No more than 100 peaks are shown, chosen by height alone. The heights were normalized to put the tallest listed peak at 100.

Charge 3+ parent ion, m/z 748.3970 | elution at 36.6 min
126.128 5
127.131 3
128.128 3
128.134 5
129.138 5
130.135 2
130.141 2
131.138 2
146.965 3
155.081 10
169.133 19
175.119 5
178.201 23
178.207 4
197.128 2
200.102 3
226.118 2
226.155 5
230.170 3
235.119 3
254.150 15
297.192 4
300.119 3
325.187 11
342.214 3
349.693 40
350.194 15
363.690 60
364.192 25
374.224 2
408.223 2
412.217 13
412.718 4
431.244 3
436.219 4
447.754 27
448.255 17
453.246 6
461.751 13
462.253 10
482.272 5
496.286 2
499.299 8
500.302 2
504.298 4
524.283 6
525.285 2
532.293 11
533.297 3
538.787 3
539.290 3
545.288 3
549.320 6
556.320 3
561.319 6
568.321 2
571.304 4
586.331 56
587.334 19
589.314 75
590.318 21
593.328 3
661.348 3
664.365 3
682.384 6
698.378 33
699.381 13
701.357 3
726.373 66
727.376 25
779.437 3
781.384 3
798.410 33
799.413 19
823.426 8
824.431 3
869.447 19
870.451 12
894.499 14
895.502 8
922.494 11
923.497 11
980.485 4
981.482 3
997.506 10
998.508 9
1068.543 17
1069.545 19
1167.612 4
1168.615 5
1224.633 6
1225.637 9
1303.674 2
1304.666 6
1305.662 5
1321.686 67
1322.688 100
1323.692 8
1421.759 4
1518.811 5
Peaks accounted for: y1 +R (175.12), y5 (499.30), y6 +S (586.33), y7 +D (701.36), y8 +P (798.41), y9 +A (869.45), y10 +Q (997.51), y11 +A (1068.54), y12 +V (1167.61), y13 +G (1224.63), y14 +P (1321.69), y14++ (661.35), b2 +[+229.1629]-GS (374.22), b3 +G (431.24), b4 +T (532.29), b5 +G (589.31), b6 +H (726.37), b6++ (363.69), b7 +P (823.43), b7++ (412.22), b8 +V (922.49), b8++ (461.75), b10++ +PG (538.79), y5-NH3 (482.27), y6-H2O (568.32), y8-NH3 (781.38), y10-NH3 (980.49), y14-H2O (1303.67), y14-NH3 (1304.67), b5-H2O (571.30), a4 (504.30), a5 (561.32), a6 (698.38), a8 (894.50), int. PG (155.08), int. PV-CO (169.13), int. PV (197.13), int. AQ (200.10), int. PAG (226.12), int. HP (235.12), int. VPG (254.15), int. PDS (300.12), int. PGVA (325.19), int. PGVAQ (453.25), int. PGVAQA (524.28), whole tag (230.17), tag reporter (126.13), tag reporter (127.13), tag reporter (128.13), tag reporter (128.13), tag reporter (129.14), tag reporter (130.14), tag reporter (130.14), tag reporter (131.14), b6++ isotope (364.19), b7++ isotope (412.72), b8++ isotope (462.25), y5 isotope (500.30), int. PGVAQA isotope (525.29), b4 isotope (533.30), b10++ isotope (539.29), y6 isotope (587.33), b5 isotope (590.32), a6 isotope (699.38), b6 isotope (727.38), y8 isotope (799.41), b7 isotope (824.43), y9 isotope (870.45), a8 isotope (895.50), b8 isotope (923.50), y10-NH3 isotope (981.48), y10 isotope (998.51), y11 isotope (1069.55), y12 isotope (1168.62), y13 isotope (1225.64), y14-NH3 isotope (1305.66), y14 isotope (1322.69), y14 2nd isotope (1323.69)
Best hit: [+229.1629]-GSGTGHPVPGVAQAPDSPAGVR
Probability correct: 99%
Elemental formula: C93[13C]4H156N29[15N]O31; Precursor mass error: +1.5 ppm; From protein: Beta-1-syntrophin (Sntb1, Q99L88); Residues: 70-91; Species: Mus musculus; Neutral mass: 2242.169 Da; Order taken from the database: G1-S2, P18-V21

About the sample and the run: Sample source (organism): Mus musculus. Conditions of this sample: run type: fraction series; material: liver; genotype: Hlcs floxed; time: 24 h fasted; tmt mix: eGFP-injected control and iCre-injected Hlcs liver knockout; fraction: 20. Digestion enzyme: trypsin. Instrument: Orbitrap Fusion Lumos (fragmentation by HCD).